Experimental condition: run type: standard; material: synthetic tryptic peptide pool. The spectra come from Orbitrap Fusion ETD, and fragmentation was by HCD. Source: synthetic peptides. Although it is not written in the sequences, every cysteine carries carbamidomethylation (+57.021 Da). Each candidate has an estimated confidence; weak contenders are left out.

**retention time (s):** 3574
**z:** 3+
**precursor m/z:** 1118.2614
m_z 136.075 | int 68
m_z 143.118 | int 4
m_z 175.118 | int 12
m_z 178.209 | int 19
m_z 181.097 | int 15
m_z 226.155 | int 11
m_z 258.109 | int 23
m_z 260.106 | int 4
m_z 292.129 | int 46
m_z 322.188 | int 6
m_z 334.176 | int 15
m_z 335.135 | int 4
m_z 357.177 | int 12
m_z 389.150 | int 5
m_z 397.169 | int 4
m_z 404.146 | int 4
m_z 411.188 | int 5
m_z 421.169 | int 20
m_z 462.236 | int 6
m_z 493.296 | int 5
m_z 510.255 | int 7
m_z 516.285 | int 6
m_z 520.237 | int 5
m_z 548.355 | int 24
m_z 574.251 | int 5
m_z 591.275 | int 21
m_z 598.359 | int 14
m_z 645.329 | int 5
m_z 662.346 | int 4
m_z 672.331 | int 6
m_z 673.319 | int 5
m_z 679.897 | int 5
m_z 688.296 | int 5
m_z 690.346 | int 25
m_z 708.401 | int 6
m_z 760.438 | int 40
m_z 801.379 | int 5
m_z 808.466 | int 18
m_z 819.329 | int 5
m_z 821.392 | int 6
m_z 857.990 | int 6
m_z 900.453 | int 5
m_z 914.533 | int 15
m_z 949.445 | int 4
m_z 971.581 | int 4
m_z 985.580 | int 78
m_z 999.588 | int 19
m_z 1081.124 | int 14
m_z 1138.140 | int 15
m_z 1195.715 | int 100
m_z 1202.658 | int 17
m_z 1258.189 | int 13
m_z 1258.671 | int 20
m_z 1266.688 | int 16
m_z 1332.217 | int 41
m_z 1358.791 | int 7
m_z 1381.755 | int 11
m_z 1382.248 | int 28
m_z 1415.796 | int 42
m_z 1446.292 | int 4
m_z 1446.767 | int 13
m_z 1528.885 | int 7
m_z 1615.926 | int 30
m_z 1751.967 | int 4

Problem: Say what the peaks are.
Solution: 136.08 -> Y immonium, 143.12 -> a2, 175.12 -> y1, 226.16 -> int. PK, 258.11 -> int. QE, 260.11 -> int. MQ, 292.13 -> int. YQ, 322.19 -> y2, 334.18 -> b3, 335.14 -> int. NYG, 357.18 -> int. QEV, 389.15 -> int. MQE, 421.17 -> int. YQE, 462.24 -> b4, 493.30 -> y8 2+, 520.24 -> int. YQEV, 548.36 -> y4, 574.25 -> b5-NH3, 591.28 -> b5, 598.36 -> y10 2+, 662.35 -> a6, 672.33 -> b6-H2O, 673.32 -> b6-NH3, 679.90 -> y11 2+, 690.35 -> b6, 708.40 -> y12 2+, 760.44 -> y6, 808.47 -> y14 2+, 821.39 -> b7, 857.99 -> y15 2+, 914.53 -> y16 2+, 949.45 -> b8, 985.58 -> y8, 999.59 -> y18 2+, 1081.12 -> y19 2+, 1138.14 -> y20 2+, 1195.72 -> y10, 1202.66 -> y21 2+, 1258.19 -> y22-NH3 2+, 1258.67 -> y22-NH3 2+ isotope, 1266.69 -> y22 2+, 1332.22 -> y23 2+, 1358.79 -> y11, 1381.76 -> y24 2+, 1382.25 -> y24 2+ isotope, 1415.80 -> y12, 1446.29 -> y25 2+, 1528.89 -> y13, 1615.93 -> y14

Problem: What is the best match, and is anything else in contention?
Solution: {"GLYQEVMQENYGILVSLGYPIPKPDLIFR": "confident, 99%"}

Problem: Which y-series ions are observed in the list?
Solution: y1, y2, y4, y6, y8, y10, y11, y12, y13, y14, y15, y16, y18, y19, y20, y21, y22, y23, y24 and y25.

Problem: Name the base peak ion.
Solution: At m/z 1195.715: y10, corresponding to the last 10 residues (PIPKPDLIFR), charge 1+.

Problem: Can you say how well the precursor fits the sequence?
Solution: The calculated m/z equals 1118.2599; accordingly, the error equals +1.4 ppm.

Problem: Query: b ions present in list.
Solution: b3, b4, b5, b6, b7 and b8.